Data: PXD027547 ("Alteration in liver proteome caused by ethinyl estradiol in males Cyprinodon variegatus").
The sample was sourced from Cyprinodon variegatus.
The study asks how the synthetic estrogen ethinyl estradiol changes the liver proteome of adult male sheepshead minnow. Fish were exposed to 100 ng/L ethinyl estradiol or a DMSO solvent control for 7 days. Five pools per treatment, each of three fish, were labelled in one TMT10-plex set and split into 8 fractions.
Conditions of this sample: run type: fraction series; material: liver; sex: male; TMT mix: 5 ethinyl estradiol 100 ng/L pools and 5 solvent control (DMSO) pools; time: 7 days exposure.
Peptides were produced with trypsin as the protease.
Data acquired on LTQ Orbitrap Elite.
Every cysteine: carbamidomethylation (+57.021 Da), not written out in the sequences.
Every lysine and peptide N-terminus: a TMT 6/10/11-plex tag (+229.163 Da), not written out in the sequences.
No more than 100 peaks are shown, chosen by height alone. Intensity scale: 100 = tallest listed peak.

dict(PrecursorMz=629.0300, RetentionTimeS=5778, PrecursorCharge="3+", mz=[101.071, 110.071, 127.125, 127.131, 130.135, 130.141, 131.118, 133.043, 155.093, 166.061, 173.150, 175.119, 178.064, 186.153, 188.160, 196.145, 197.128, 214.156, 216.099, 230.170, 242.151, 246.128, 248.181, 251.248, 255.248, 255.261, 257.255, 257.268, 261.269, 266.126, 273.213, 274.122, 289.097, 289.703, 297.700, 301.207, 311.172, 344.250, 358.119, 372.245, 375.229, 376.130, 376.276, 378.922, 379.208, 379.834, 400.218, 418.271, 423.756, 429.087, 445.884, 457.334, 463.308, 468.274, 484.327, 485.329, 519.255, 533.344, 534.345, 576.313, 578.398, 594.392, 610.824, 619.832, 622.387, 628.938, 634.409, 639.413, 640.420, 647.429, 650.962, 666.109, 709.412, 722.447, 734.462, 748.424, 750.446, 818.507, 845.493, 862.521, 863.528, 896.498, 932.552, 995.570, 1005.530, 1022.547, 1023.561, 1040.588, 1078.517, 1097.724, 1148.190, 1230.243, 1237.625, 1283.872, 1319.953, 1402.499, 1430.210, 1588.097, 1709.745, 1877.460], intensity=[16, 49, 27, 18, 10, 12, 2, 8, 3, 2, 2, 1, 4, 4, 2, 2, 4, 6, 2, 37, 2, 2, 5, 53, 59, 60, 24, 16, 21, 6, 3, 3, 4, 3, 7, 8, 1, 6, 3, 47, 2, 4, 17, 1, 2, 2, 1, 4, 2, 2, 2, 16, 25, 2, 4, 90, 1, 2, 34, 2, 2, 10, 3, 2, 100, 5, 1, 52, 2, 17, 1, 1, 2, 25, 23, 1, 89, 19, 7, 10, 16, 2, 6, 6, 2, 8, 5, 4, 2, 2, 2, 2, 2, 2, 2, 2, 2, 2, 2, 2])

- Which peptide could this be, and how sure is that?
  AAIHQLCQSLASK - 0.99

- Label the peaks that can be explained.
  101.071 is Q immonium; 110.071 is H immonium; 127.125 is reporter ion; 127.131 is reporter ion; 130.135 is reporter ion; 130.141 is reporter ion; 133.043 is C(cam) immonium; 214.156 is internal QL-CO; 216.099 is internal QS; 230.170 is intact tag; 242.151 is internal QL; 246.128 is internal LC-CO; 266.126 is internal HQ; 273.213 is a(1); 274.122 is internal LC; 289.097 is internal CQ; 301.207 is b(1); 344.250 is a(2); 358.119 is internal CQS-H2O; 372.245 is b(2); 376.130 is internal CQS; 376.276 is y(1); 379.208 is internal IHQ; 400.218 is internal QSLA; 423.756 is b(6)-NH3++; 457.334 is a(3); 463.308 is y(2); 485.329 is b(3); 534.345 is y(3); 576.313 is b(8)++; 594.392 is a(4); 610.824 is b(9)-H2O++; 619.832 is b(9)++; 622.387 is b(4); 647.429 is y(4); 722.447 is a(5); 734.462 is y(5); 748.424 is y(11)-H2O++; 750.446 is b(5); 845.493 is y(6)-NH3; 862.521 is y(6); 863.528 is b(6); 1005.530 is y(7)-NH3; 1022.547 is y(7)

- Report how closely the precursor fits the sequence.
  The theoretical value, m/z 629.0292, yields a relative error of +1.3 ppm.